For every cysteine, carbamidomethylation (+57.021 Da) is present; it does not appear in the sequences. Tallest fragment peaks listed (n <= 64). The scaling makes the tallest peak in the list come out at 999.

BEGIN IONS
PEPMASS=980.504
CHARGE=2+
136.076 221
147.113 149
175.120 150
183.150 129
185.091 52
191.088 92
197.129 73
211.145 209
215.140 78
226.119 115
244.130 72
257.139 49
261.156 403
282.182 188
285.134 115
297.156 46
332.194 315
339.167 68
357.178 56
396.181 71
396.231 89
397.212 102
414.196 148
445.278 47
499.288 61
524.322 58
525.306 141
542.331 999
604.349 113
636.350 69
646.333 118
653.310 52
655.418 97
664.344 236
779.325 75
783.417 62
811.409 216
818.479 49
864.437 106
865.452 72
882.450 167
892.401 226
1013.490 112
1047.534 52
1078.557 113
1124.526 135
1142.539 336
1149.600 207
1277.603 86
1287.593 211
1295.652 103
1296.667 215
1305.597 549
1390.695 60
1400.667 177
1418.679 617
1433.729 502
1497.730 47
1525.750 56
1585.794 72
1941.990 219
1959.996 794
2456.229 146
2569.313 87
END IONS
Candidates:
* ELNGIHFAMEYLPLANK	almost certain, 99%
Modified residues: none | Calculated mass: 1958.9924 Da | Share of listed intensity explained: 80% | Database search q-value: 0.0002 | Observed mass: 1958.993 Da
Peak assignments:
  136.076 imm Y
  147.113 y1
  183.150 int(LP-CO)
  211.145 int(LP)
  215.140 a2
  244.130 y2-NH3
  257.139 int(HF-CO)
  261.156 y2
  282.182 int(PLA)
  285.134 int(HF)
  332.194 y3
  339.167 b3-H2O
  357.178 b3
  414.196 b4
  445.278 y4
  525.306 y5-NH3
  542.331 y5
  636.350 a6
  646.333 b6-H2O
  655.418 y6
  664.344 b6
  783.417 a7
  811.409 b7
  818.479 y7
  864.437 b8-H2O
  882.450 b8
  1013.490 b9
  1078.557 y9
  1124.526 b10-H2O
  1142.539 b10
  1149.600 y10
  1277.603 a11
  1287.593 b11-H2O
  1296.667 y11
  1305.597 b11
  1390.695 a12
  1400.667 b12-H2O
  1418.679 b12
  1433.729 y12
  1497.730 b13-H2O
  1959.996 parent

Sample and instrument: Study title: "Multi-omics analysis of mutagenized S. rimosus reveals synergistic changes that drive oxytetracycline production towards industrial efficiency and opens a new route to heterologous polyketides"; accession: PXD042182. The sample is from Streptomyces rimosus subsp. rimosus. Experimental condition: material: cells. Protein digestion was performed with trypsin. MS instrument: Q Exactive HF. Fragment peaks have been charge-reduced to 1+ wherever their charge could be determined.